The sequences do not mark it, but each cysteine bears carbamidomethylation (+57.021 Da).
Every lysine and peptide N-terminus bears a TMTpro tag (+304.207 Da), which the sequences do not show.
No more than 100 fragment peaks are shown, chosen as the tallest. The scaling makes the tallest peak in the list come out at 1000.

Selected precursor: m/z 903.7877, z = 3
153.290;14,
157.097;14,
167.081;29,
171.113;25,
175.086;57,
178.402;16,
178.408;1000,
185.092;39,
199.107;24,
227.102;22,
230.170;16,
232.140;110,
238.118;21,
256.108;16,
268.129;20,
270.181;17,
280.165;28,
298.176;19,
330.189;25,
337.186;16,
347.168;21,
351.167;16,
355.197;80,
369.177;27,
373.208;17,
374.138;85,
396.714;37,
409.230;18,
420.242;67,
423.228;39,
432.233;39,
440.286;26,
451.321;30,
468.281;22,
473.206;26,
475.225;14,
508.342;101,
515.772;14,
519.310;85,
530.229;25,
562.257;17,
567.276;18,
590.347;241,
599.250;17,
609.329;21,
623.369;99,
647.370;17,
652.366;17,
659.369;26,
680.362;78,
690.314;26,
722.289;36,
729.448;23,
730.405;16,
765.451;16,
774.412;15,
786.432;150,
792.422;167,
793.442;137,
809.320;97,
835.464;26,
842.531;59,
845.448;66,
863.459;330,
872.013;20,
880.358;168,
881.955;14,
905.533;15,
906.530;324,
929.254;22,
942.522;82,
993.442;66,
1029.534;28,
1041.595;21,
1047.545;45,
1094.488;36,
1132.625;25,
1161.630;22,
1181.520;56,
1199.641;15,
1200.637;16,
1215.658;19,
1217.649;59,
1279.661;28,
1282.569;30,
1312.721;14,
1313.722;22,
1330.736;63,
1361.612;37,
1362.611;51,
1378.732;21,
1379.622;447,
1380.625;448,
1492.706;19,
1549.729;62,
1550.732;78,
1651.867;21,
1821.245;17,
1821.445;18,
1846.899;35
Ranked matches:
- DVAW(ox)APSIGLPTSTIASCSQDGR, probability 90%
Modifications: oxidation on W4; Calculated monoisotopic mass: 2708.3400 Da; Mass error: +0.5 ppm; Explained intensity: 51%; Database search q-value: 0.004; Precursor neutral mass: 2708.341 Da; Order not fixed by the main ion series: P6-S7, G22-R23
Labelled peaks: 232.140 y2, 238.118 y4++, 280.165 int. PSI-H2O, 298.176 int. PSI, 347.168 y3, 355.197 int. PSIG, 373.208 int. STIA, 420.242 b1, 468.281 int. PSIGL, 475.225 y4, 519.310 b2, 562.257 y5, 590.347 b3, 690.314 y13++, 722.289 y6, 774.412 b4-H2O, 792.422 b4, 809.320 y7, 835.464 a5, 845.448 b5-H2O, 863.459 b5, 880.358 y8, 993.442 y9, 1029.534 b7-H2O, 1047.545 b7, 1094.488 y10, 1181.520 y11, 1199.641 b9-H2O, 1200.637 b9-H2O M+1, 1217.649 b9, 1282.569 y12, 1312.721 b10-H2O, 1313.722 b10-H2O M+1, 1330.736 b10, 1361.612 y13-H2O, 1362.611 y13-H2O M+1, 1379.622 y13, 1380.625 y13 M+1, 1492.706 y14, 1549.729 y15, 1550.732 y15 M+1, 1846.899 y18

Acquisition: The material is from Homo sapiens. Experimental condition: strain: HCT116; material: cell lysate; extract: soluble fraction after 48-58 °C heat gradient; multiplexed treatments: water control, O-acetyl-ADP-ribose, ADP-ribose, nicotinamide, NAD, AMP (1 mM each). Proteins were proteolysed with trypsin. Measured on Orbitrap Fusion Lumos (HCD).